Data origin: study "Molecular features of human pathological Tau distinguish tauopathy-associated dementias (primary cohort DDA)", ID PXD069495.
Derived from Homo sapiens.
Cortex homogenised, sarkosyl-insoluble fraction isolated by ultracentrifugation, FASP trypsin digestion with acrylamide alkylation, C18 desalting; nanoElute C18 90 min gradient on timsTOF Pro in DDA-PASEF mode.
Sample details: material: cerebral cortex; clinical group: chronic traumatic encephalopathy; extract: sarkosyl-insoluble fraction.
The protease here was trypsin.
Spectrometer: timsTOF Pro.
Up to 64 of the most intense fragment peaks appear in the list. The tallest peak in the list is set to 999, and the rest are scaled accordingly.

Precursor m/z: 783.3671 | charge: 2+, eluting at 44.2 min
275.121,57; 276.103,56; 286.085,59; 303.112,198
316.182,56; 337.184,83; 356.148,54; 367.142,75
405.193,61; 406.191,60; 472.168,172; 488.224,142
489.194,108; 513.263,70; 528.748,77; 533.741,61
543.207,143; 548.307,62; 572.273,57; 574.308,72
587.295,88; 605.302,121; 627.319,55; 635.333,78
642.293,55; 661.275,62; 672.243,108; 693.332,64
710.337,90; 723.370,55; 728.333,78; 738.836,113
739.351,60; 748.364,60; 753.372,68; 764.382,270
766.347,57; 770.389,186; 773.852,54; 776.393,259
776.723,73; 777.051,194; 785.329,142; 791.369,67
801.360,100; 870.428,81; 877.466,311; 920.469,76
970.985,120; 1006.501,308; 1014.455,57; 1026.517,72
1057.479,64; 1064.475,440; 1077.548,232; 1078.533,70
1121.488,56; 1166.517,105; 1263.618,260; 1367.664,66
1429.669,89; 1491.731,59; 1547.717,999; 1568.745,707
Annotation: y5 548.307, y6 635.333, y7 764.382, y8 877.466, y9 1006.501, y10 1077.548, y11 1263.618, b2 303.112, b3 489.194, y12-H2O++ 710.337, b2-NH3 286.085, b3-NH3 472.168, b4-NH3 543.207, b5-NH3 672.243, b6-NH3 785.329, a2 275.121
What it could be:
* QC(pam)WAELESTTQAK [secure]
Formula: C66H104N18O24S
Calculated monoisotopic mass: 1564.7192 Da
Error: +0.3 ppm
Share of listed intensity explained: 31%
Bond coverage: 7 of 12
Source protein: Spectrin beta chain, non-erythrocytic 4 (SPTBN4, Q9H254)
Order not fixed by the main ion series: Q1-C2, T9-K13